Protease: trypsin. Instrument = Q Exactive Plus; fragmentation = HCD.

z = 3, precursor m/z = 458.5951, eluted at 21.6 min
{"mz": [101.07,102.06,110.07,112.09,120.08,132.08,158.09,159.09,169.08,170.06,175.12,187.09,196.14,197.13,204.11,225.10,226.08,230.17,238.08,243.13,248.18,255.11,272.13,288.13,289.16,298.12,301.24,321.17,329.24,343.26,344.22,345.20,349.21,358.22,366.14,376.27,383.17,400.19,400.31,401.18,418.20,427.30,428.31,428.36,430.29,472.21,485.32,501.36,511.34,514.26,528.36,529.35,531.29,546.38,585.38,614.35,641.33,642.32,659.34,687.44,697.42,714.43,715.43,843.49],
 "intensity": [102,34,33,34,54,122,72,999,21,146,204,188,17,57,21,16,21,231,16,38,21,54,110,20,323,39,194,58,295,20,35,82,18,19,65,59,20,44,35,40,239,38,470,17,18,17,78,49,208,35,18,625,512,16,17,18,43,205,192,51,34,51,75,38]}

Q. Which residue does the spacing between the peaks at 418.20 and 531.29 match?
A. The residue mass of leucine or isoleucine (L/I) is 113.08, which matches the gap of 113.09.

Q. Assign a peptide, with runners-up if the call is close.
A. [+229.1629]-VVTWQLENR
Est. probability: 0.99

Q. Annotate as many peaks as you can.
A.
  175.12 y1 +R
  289.16 y2 +N
  418.20 y3 +E
  531.29 y4 +L
  659.34 y5 +Q
  329.24 b1 +[+229.1629]-V
  428.31 b2 +V
  529.35 b3 +T
  715.43 b4 +W
  843.49 b5 +Q
  158.09 y1-NH3
  272.13 y2-NH3
  400.19 y3-H2O
  401.18 y3-NH3
  514.26 y4-NH3
  641.33 y5-H2O
  642.32 y5-NH3
  321.17 y5-H2O++
  511.34 b3-H2O
  697.42 b4-H2O
  301.24 a1
  400.31 a2
  501.36 a3
  687.44 a4
  243.13 int. LE
  288.13 int. TW
  101.07 immonium Q
  102.06 immonium E
  112.09 immonium R-NH3
  159.09 immonium W
  230.17 tag ion

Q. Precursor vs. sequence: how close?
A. The calculated m/z comes out at 458.5961, for an error of -2.3 ppm.

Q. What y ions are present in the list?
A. y1, y2, y3, y4 and y5.

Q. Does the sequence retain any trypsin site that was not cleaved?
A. No site was missed.